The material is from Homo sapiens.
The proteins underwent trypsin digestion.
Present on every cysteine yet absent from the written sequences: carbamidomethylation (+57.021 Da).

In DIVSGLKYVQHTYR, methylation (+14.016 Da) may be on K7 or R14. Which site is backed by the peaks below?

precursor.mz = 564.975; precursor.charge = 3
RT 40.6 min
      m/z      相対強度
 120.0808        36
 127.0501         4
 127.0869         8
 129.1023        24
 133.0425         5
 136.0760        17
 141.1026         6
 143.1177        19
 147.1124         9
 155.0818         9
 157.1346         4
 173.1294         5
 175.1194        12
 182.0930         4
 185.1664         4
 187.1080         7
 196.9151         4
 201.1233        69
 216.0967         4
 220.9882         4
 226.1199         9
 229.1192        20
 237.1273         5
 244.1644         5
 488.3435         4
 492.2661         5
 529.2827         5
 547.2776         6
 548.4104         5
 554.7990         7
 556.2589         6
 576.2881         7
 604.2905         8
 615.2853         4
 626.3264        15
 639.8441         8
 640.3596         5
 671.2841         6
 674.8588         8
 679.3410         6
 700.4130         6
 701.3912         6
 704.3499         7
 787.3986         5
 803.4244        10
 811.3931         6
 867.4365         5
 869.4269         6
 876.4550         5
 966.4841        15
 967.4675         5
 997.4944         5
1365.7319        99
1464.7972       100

Result: site K7, DIVSGLK(+14.02)YVQHTYR. K7 accounts for y1+ at 175.1194, y6+ at 803.4244 and y7+ at 966.4841, which R14 cannot do.

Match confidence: 90%
Assignments: 175.1194 = y1+, 576.2881 = y4+, 704.3499 = y5+, 803.4244 = y6+, 966.4841 = y7+, 554.7990 = y8++, 639.8441 = y10++, 1365.7319 = y11+, 1464.7972 = y12+, 229.1192 = b2+, 674.8588 = y11-NH3++, 201.1233 = a2+, 187.1080 = int VS, 136.0760 = Y immonium